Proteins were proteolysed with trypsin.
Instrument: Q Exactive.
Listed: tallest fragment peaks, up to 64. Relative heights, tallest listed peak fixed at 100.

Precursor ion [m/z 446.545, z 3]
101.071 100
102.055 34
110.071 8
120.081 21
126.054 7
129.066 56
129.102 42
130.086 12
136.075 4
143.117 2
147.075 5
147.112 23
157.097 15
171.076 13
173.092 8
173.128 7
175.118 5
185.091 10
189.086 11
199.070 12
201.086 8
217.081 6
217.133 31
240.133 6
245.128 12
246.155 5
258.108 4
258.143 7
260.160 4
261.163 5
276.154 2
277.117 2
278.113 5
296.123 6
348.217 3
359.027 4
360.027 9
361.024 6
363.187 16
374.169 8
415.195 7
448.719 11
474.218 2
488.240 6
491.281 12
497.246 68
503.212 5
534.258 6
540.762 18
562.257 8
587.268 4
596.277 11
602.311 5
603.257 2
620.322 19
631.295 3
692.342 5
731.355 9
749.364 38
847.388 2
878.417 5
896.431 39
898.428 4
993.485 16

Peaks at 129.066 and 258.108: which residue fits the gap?
The gap is 129.042, which matches glutamate (E), residue mass 129.043.

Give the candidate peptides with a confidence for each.
GAESPFEEKSEK [99%]

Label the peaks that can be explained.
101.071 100 a2
102.055 34 imm E
110.071 8 unknown
120.081 21 imm F
126.054 7 unknown
129.066 56 b2
129.102 42 y1-H2O
130.086 12 y1-NH3
136.075 4 unknown
143.117 2 unknown
147.075 5 unknown
147.112 23 y1
157.097 15 internal-SP-CO
171.076 13 unknown
173.092 8 y3-H2O^2
173.128 7 unknown
175.118 5 unknown
185.091 10 internal-SP
189.086 11 internal-ES-CO
199.070 12 internal-ES-H2O
201.086 8 internal-AE
217.081 6 internal-ES
217.133 31 internal-PF-CO
240.133 6 unknown
245.128 12 internal-PF
246.155 5 unknown
258.108 4 b3
258.143 7 y2-H2O
260.160 4 unknown
261.163 5 unknown
276.154 2 y2
277.117 2 internal-FE
278.113 5 unknown
296.123 6 unknown
348.217 3 unknown
359.027 4 unknown
360.027 9 unknown
361.024 6 unknown
363.187 16 y3
374.169 8 internal-PFE
415.195 7 unknown
448.719 11 y7^2
474.218 2 internal-EEKS
488.240 6 y8-H2O^2
491.281 12 y4
497.246 68 y8^2
503.212 5 internal-PFEE
534.258 6 internal-FEEK
540.762 18 y9^2
562.257 8 unknown
587.268 4 unknown
596.277 11 y10-H2O^2
602.311 5 y5-H2O
603.257 2 unknown
620.322 19 y5
631.295 3 unknown
692.342 5 unknown
731.355 9 y6-H2O
749.364 38 y6
847.388 2 unknown
878.417 5 y7-H2O
896.431 39 y7
898.428 4 unknown
993.485 16 y8

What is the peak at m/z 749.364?
m/z: 749.364 | Ion: y6 | Description: the last 6 residues (EEKSEK), charge 1+

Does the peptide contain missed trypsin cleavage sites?
missed=1; after K9.

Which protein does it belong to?
Microtubule-associated protein 1B (EGK_16567, G7MU92, Macaca mulatta), residues 1424 to 1435; number of other genes with the same peptide: 1.